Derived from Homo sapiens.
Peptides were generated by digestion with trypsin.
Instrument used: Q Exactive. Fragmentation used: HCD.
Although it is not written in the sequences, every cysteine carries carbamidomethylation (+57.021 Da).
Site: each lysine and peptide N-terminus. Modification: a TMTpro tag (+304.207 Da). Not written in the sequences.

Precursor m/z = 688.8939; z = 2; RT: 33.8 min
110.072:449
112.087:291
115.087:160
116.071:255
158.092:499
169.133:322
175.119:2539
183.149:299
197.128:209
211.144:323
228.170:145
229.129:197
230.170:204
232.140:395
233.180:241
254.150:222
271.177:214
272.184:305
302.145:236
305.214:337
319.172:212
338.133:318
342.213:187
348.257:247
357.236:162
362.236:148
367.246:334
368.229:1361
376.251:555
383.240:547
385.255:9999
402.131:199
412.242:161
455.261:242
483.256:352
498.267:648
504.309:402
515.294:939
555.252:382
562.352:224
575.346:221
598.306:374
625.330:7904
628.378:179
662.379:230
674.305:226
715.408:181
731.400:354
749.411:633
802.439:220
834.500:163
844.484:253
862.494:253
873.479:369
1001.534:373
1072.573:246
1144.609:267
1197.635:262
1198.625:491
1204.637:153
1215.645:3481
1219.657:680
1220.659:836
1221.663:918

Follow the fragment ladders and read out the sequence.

A precursor at m/z 688.8939 with charge 2+ means a neutral mass of 1375.773 Da.

y series read C-terminus first; origin at water plus a proton (19.018):
y1 175.119: +156.101 = R
y3 319.172: +144.053 = possibly G + S
y5 515.294: +196.122 = possibly P + V
y6 628.378: +113.084 = L/I
y7 715.408: +87.030 = S
y8 802.439: +87.031 = S
y9 873.479: +71.040 = A
y10 1001.534: +128.055 = Q
Difference between MH+ and the last y ion: 375.25 = A with the terminal +304.21

The b ladder begins at 1.007 (a proton) and is read from the N-terminus:
b1 376.251: +375.244 = A with the terminal +304.21
b2 504.309: +128.058 = Q
b3 575.346: +71.037 = A
b4 662.379: +87.033 = S
b5 749.411: +87.032 = S
b6 862.494: +113.083 = L/I

Partial sequence: AQASSL<gap 196.122><gap 144.053>R. L = Leu or Ile.

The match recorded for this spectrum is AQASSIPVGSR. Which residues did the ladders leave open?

- PV: calculated 196.121, observed 196.122
- GS: calculated 144.053, observed 144.053
Peptide mass: 1375.774 Da (calculated).

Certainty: confident
Assignments: 112.087 imm. R-NH3; 158.092 y1-NH3; 175.119 y1; 254.150 int PVG; 302.145 y3-NH3; 305.214 intact tag; 319.172 y3; 348.257 a1; 376.251 b1; 498.267 y5-NH3; 504.309 b2; 515.294 y5; 575.346 b3; 628.378 y6; 662.379 b4; 715.408 y7; 731.400 b5-H2O; 749.411 b5; 802.439 y8; 834.500 a6; 844.484 b6-H2O; 862.494 b6; 873.479 y9; 1001.534 y10